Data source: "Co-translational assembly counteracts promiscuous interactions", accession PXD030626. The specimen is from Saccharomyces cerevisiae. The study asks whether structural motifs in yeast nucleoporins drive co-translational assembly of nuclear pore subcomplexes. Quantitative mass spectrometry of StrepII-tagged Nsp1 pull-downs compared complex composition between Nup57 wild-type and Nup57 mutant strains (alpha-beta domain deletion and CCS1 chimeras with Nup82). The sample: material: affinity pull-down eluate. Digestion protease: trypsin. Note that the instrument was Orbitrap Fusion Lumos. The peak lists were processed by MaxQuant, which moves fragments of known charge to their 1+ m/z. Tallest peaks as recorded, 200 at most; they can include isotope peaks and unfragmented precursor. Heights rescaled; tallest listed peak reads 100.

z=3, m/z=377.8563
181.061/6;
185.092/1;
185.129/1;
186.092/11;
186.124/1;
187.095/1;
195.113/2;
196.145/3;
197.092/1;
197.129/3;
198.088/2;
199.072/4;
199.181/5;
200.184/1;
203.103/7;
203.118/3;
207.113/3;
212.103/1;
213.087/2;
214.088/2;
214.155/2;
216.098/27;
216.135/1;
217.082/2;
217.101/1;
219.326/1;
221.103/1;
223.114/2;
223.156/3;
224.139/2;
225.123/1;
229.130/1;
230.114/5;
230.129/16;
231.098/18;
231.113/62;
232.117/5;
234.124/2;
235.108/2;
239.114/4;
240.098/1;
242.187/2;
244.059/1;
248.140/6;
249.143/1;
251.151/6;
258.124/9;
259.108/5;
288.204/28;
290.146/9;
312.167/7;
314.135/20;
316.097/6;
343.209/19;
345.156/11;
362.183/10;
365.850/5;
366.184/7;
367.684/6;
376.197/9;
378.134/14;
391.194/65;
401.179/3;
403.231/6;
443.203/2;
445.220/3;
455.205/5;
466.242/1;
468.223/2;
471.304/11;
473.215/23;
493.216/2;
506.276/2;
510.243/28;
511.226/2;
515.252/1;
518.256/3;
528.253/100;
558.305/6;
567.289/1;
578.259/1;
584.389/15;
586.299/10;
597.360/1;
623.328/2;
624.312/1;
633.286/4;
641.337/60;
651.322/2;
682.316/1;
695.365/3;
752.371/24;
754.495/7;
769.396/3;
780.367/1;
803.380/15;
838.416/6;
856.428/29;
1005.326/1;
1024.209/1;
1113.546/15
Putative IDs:
- QFSQLHTDR (confidence 99%)
PTMs: none | Chemical formula: C48H74N16O16 | Calculated mass: 1130.5469 Da | Mass error: +0.2 ppm | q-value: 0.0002 | Organism: Saccharomyces cerevisiae | Residues the ladder does not order: Q1-F2, D8-R9
Peak assignments:
528.253: y4+
391.194: y3+
641.337: y5+
856.428: y7+
510.243: y4-H2O+
216.098: int. SQ
752.371: y6-NH3+
473.215: b4-H2O+
345.156: b3-H2O+
362.183: b6-H2O++
586.299: b5-H2O+
290.146: y2+
258.124: b2-H2O+
376.197: y6-H2O++
312.167: y5-H2O++
838.416: y7-H2O+
248.140: a2+
251.151: int. LH
259.108: b2-NH3+
239.114: int. HT
199.072: int. TD-H2O
223.156: int. LH-CO
769.396: y6+
207.113: int. FS-CO
511.226: y4-NH3+
198.088: int. SQ-H2O
623.328: y5-H2O+
217.082: int. TD
235.108: int. FS
217.101: int. SQ iso1
466.242: int. SQLH
624.312: y5-NH3+
249.143: a2+ iso1
221.103: int. HT-H2O